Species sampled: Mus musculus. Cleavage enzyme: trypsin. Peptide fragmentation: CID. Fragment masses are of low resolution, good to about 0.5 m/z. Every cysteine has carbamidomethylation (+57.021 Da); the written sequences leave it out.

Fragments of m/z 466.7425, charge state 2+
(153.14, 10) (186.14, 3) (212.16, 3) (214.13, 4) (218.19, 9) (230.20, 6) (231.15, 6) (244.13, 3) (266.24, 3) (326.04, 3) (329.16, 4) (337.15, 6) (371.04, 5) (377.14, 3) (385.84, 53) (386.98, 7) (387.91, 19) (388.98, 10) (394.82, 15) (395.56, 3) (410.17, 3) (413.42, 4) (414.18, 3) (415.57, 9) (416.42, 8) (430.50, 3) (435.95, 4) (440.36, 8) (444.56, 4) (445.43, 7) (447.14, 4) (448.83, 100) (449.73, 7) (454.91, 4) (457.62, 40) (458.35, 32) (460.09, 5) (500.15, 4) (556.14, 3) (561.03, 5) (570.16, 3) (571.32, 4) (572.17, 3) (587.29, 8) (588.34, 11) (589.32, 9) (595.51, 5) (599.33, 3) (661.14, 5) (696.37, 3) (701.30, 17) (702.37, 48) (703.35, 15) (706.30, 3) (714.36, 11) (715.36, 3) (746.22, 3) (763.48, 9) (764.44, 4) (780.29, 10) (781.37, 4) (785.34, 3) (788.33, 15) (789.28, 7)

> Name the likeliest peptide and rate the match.
GSSNSYAIK[Label:13C(6)]
P(correct): 99%

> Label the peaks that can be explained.
mz,ion
153.14,y_1
266.24,y_2
337.15,y_3
385.84,y_7-H2O++
394.82,y_7++
457.62,precursor-H2O++
587.29,y_5
701.30,y_6
780.29,b_8
781.37,b_8 iso1
788.33,y_7
789.28,y_7 iso1

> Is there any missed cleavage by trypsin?
Zero missed sites.

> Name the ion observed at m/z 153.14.
m/z 153.14, ion y_1, the last residue (K), charge 1+.

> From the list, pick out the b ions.
b8.